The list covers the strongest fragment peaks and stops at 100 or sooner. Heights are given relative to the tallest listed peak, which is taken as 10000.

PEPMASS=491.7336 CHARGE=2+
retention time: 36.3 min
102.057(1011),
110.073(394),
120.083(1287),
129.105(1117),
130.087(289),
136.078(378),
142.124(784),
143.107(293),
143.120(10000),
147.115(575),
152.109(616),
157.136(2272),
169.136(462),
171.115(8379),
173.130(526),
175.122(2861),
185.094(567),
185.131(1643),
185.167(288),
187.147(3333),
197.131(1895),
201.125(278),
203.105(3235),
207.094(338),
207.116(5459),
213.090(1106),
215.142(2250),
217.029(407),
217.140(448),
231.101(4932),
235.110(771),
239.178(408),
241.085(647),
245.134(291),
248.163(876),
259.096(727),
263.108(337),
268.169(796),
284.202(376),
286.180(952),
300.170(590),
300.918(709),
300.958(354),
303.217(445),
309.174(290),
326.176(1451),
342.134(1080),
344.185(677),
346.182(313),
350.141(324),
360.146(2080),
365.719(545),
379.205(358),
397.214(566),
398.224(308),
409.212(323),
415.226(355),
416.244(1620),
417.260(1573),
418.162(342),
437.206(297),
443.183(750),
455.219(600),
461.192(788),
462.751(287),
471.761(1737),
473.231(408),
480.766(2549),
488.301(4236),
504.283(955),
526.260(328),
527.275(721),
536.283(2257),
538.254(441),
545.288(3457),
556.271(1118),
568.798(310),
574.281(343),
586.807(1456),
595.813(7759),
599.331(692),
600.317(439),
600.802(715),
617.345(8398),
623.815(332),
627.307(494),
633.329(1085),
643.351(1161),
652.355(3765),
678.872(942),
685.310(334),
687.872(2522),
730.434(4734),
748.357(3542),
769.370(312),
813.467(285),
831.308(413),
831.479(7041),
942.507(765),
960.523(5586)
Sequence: SFDESIER
ID confidence: 90%
Chemical formula: C41H63N11O17
Theoretical neutral mass: 981.4403 Da
Mass error: +12.5 ppm
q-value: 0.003
Protein match: Aldo/keto reductase (RAK27_09680, A0AAW9K415)
Residues: 87-94
Organism: Carnobacterium maltaromaticum
Precursor neutral mass: 981.453 Da
Stretches of unproven order: S1-F2, S5-E7
Fragment annotation:
207.116 → a2
748.357 → y6
175.122 → y1
120.083 → immonium F
633.329 → y5
102.057 → immonium E
504.283 → y4
235.110 → b2
350.141 → b3
Another precursor seems to contribute: VALTEETIEANKR, charge 3, m/z 491.94; its peaks: b2 171.115, b3 284.202, y2 303.217, y3 417.260, y4 488.301, y5 617.345, y6 730.434, y7 831.479, y8 960.523

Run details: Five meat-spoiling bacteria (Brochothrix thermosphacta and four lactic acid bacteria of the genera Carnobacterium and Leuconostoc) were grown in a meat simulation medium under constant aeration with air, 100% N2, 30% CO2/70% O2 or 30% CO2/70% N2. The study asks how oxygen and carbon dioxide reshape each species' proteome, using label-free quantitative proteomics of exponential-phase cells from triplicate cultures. Sample details: material: bacterial cells; medium: meat simulation medium; time: exponential growth phase. For digestion, trypsin was used. These are HCD spectra acquired on Q Exactive HF-X.